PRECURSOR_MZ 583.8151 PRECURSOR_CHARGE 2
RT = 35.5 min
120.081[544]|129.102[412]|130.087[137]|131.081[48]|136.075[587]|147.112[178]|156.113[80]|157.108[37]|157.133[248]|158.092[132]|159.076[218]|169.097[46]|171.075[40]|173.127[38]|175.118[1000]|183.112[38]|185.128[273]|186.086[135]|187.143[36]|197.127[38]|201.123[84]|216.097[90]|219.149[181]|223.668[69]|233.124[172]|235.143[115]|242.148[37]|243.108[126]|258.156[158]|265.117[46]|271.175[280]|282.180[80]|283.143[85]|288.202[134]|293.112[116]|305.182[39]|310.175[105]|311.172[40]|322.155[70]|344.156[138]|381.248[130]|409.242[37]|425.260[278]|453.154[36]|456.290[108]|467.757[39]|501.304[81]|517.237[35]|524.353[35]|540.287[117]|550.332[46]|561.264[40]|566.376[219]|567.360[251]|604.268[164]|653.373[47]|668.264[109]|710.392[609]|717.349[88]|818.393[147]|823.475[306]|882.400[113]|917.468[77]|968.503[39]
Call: TGGQLGLDHLR - 0.99
PTMs: none
Theoretical neutral mass: 1165.6204 Da
Precursor mass error: -4.0 ppm
Intensity explained: 38%
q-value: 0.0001
Protein: Rab3 GTPase-activating protein catalytic subunit (Rab3gap1, Q80UJ7)
Protein positions: 552-562
Protein's organism: Mus musculus
Observed mass: 1165.616 Da
Order not fixed by the main ion series: T1-G2
Peak identities:
120.081[544] "unknown"|129.102[412] "unknown"|130.087[137] "unknown"|131.081[48] "a2"|136.075[587] "unknown"|147.112[178] "unknown"|156.113[80] "unknown"|157.108[37] "y1-H2O"|157.133[248] "unknown"|158.092[132] "y1-NH3"|159.076[218] "b2"|169.097[46] "unknown"|171.075[40] "unknown"|173.127[38] "unknown"|175.118[1000] "y1"|183.112[38] "unknown"|185.128[273] "unknown"|186.086[135] "unknown"|187.143[36] "unknown"|197.127[38] "unknown"|201.123[84] "unknown"|216.097[90] "b3"|219.149[181] "unknown"|223.668[69] "unknown"|233.124[172] "unknown"|235.143[115] "unknown"|242.148[37] "unknown"|243.108[126] "int GGQ"|258.156[158] "unknown"|265.117[46] "unknown"|271.175[280] "y2-NH3"|282.180[80] "unknown"|283.143[85] "unknown"|288.202[134] "y2"|293.112[116] "unknown"|305.182[39] "unknown"|310.175[105] "unknown"|311.172[40] "unknown"|322.155[70] "unknown"|344.156[138] "b4"|381.248[130] "unknown"|409.242[37] "unknown"|425.260[278] "y3"|453.154[36] "unknown"|456.290[108] "unknown"|467.757[39] "y8-NH3++"|501.304[81] "unknown"|517.237[35] "unknown"|524.353[35] "unknown"|540.287[117] "y4"|550.332[46] "unknown"|561.264[40] "unknown"|566.376[219] "unknown"|567.360[251] "unknown"|604.268[164] "unknown"|653.373[47] "y5"|668.264[109] "unknown"|710.392[609] "y6"|717.349[88] "unknown"|818.393[147] "unknown"|823.475[306] "y7"|882.400[113] "unknown"|917.468[77] "unknown"|968.503[39] "unknown"

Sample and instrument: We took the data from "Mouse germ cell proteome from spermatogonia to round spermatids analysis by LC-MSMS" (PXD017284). The sample material stems from Mus musculus. The sample: material: male germ cells; fraction: fraction 3. Protease used: trypsin. Instrument and fragmentation method: Q Exactive HF, HCD.